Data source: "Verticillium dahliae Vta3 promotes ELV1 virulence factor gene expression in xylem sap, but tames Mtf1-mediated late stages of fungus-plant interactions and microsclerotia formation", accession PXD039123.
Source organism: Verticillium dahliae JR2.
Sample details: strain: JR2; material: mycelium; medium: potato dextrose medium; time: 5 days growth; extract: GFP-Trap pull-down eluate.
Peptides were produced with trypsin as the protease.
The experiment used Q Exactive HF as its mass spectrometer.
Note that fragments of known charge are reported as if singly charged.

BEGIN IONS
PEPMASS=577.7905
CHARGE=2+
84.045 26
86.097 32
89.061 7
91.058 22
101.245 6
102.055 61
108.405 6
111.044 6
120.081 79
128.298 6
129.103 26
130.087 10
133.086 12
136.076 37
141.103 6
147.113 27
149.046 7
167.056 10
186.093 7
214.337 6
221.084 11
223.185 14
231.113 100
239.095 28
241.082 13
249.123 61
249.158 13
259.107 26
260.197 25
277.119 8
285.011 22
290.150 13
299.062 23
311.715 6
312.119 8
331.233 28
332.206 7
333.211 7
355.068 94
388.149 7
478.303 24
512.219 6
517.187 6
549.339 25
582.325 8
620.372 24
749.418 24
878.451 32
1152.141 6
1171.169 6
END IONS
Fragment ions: {"imm E-H2O": 84.045, "imm L/I": 86.097, "a(1)": 102.055, "imm F": 120.081, "y(1)-H2O": 129.103, "y(1)-NH3": 130.087, "y(1)": 147.113, "a(2)": 249.123, "b(2)-H2O": 259.107, "y(2)": 260.197, "b(2)": 277.119, "int. AAF": 290.150, "y(3)": 331.233, "b(3)-H2O": 388.149, "y(4)": 478.303, "b(4)-H2O": 517.187, "y(5)": 549.339, "y(6)": 620.372, "y(7)": 749.418, "y(8)": 878.451}
First choice: EFEEAAFALK - 0.99
PTMs: none
Calculated mass: 1153.5655 Da
Error: +0.8 ppm
Matched intensity: 53%
Bonds covered: 8 of 9
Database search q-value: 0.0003
Precursor neutral mass: 1153.566 Da
Order not shown by the fragments: E1-F2